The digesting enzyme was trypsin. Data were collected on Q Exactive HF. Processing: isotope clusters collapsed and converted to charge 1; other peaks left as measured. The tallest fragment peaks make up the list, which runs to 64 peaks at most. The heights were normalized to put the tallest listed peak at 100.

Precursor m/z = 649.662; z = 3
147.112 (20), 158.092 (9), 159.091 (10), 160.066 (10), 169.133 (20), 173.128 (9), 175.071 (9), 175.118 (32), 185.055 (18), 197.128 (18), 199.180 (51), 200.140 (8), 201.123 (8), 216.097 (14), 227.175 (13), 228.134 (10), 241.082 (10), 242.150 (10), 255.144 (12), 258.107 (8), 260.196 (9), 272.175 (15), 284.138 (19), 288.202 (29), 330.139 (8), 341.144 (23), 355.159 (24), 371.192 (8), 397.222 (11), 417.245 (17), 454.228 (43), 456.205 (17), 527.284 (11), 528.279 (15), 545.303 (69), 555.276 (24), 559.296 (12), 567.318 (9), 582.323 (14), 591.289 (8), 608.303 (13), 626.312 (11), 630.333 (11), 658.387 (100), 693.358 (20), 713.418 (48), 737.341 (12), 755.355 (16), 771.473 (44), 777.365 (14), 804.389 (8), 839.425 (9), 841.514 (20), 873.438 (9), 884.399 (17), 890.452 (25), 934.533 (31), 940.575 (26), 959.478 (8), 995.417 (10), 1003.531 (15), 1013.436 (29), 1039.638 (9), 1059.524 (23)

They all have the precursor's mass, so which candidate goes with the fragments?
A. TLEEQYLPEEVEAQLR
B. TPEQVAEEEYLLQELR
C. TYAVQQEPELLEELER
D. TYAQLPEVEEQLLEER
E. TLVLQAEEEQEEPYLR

B, sequence TPEQVAEEEYLLQELR.

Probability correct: 99%
Interpreted peaks:
- y1, 175.118
- y2, 288.202
- y3, 417.245
- y4, 545.303
- y5, 658.387
- y6, 771.473
- y7, 934.533
- b4, 456.205
- b5, 555.276
- b6, 626.312
- b7, 755.355
- b8, 884.399
- b9, 1013.436
- y1-NH3, 158.092
- y4-NH3, 528.279
- b6-H2O, 608.303
- b7-H2O, 737.341
- a5, 527.284
- internal-LL-CO, 199.180
- internal-QV-CO, 200.140
- internal-LL, 227.175
- internal-QV, 228.134
- internal-LQ, 242.150
- internal-EQ, 258.107
- internal-PEQ, 355.159
- internal-LQE, 371.192
- internal-PEQV, 454.228